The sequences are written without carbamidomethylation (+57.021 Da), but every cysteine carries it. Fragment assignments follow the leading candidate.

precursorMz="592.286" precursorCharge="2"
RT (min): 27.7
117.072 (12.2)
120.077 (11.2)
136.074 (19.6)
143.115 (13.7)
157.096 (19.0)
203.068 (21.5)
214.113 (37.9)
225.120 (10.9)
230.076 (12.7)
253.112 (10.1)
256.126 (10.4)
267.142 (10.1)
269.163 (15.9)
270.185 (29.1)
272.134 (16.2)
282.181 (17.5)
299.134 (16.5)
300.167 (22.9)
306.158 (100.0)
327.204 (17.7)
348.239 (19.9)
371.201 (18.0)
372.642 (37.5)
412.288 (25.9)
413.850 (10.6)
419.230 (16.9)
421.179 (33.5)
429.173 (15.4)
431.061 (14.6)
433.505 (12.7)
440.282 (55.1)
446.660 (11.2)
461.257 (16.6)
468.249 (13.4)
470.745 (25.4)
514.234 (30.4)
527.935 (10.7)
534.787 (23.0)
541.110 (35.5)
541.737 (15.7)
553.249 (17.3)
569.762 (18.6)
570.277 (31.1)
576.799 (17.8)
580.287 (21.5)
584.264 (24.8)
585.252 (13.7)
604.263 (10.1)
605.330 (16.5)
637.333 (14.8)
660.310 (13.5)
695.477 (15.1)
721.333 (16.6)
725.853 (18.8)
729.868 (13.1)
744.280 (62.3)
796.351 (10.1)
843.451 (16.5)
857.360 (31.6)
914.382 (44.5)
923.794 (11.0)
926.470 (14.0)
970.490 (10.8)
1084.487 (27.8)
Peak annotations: imm. Y at 136.074, b2 at 157.096, b3 at 270.185, y2 at 306.158, b4 at 327.204, y5++ at 372.642, a5 at 412.288, y3 at 421.179, b5 at 440.282, y8++ at 514.234, y5 at 744.280, y6 at 857.360, y7 at 914.382, y9 at 1084.487
Candidate: VGLGICYDMR
Chance of being right: 0.99
Chemical formula: C50H82N14O15S2
Theoretical neutral mass: 1182.5526 Da
Bonds covered: 7 of 9
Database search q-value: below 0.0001
Protein: Omega-amidase NIT2 (NIT2, Q9NQR4)
Location: 148-157
Precursor neutral mass: 1182.557 Da

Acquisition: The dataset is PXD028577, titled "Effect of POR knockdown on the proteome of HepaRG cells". Sample from Homo sapiens. The sample: strain: HepaRG; material: differentiated HepaRG cells. Peptides were generated by digestion with trypsin. Run on 6550 iFunnel Q-TOF LC/MS.